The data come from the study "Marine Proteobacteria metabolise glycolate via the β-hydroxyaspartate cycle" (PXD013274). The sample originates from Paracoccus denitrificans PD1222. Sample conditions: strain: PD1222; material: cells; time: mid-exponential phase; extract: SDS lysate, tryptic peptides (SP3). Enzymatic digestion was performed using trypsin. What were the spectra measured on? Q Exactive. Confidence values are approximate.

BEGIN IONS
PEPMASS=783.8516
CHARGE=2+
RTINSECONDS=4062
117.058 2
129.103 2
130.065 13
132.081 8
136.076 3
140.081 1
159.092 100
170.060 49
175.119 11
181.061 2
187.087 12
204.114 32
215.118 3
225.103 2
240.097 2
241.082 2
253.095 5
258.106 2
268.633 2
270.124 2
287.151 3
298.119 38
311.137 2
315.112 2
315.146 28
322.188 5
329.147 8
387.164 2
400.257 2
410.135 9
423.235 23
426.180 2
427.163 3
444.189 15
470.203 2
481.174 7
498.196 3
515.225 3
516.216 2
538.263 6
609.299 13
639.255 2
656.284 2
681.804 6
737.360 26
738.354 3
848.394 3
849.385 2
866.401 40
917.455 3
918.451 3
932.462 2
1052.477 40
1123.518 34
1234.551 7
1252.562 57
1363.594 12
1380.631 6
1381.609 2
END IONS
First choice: WQEAWEQADTFR
Assignment confidence: high, 99%
Formula: C71H95N19O22 | Error: -0.8 ppm | Intensity explained: 73% | Protein match: Leucine--tRNA ligase (leuS, A1B5Q5) | Measured neutral mass: 1565.689 Da | Stretches of unproven order: none
Fragment ions:
159.092 → imm W
175.119 → y(1)
287.151 → a(2)
298.119 → b(2)-NH3
311.137 → int QEA-H2O
315.146 → b(2)
322.188 → y(2)
329.147 → int QEA
387.164 → int EAW
423.235 → y(3)
426.180 → b(3)-H2O
427.163 → b(3)-NH3
444.189 → b(3)
498.196 → b(4)-NH3
515.225 → b(4)
538.263 → y(4)
609.299 → y(5)
681.804 → y(11)-H2O++
737.360 → y(6)
848.394 → y(7)-H2O
866.401 → y(7)
1052.477 → y(8)
1123.518 → y(9)
1234.551 → y(10)-H2O
1252.562 → y(10)
1363.594 → y(11)-NH3
1380.631 → y(11)